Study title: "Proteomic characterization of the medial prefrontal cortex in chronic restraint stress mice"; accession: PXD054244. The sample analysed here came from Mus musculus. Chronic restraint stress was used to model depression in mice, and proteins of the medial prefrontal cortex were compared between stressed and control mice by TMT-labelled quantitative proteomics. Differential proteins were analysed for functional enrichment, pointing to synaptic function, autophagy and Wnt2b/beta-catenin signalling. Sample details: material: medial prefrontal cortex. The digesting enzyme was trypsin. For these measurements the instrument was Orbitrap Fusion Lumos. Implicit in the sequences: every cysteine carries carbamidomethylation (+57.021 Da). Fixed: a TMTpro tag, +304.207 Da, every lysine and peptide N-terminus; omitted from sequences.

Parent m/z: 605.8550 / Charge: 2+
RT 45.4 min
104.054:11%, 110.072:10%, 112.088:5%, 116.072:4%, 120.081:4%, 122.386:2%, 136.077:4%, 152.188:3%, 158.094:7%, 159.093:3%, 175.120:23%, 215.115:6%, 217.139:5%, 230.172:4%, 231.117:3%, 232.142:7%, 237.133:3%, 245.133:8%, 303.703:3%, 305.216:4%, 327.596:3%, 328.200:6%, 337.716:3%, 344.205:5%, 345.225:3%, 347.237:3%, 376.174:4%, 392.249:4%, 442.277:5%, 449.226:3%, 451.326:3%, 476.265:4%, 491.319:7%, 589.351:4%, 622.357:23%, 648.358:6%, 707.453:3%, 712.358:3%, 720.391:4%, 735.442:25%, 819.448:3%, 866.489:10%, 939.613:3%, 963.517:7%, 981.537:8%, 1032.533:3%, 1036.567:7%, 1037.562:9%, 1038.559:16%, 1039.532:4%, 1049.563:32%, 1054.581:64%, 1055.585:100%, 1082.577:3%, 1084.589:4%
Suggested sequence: SVMLMLGR
How sure: 0.99
Could also be: none
Modifications: only the fixed ones
Calculated mass: 1209.6898 Da
Bond coverage: 7 of 7
Protein's organism: Mus musculus
Measured neutral mass: 1209.695 Da
Marked peaks: immonium M at 104.05, immonium R-NH3 at 112.09, y1-NH3+ at 158.09, y1+ at 175.12, y2-NH3+ at 215.12, y2+ at 232.14, tag ion at 305.22, y3-NH3+ at 328.20, int(VML) at 344.21, y3+ at 345.23, int(MLM) at 376.17, b1+ at 392.25, y4+ at 476.27, b2+ at 491.32, y5+ at 589.35, b3+ at 622.36, y6+ at 720.39, b4+ at 735.44, y7+ at 819.45, b5+ at 866.49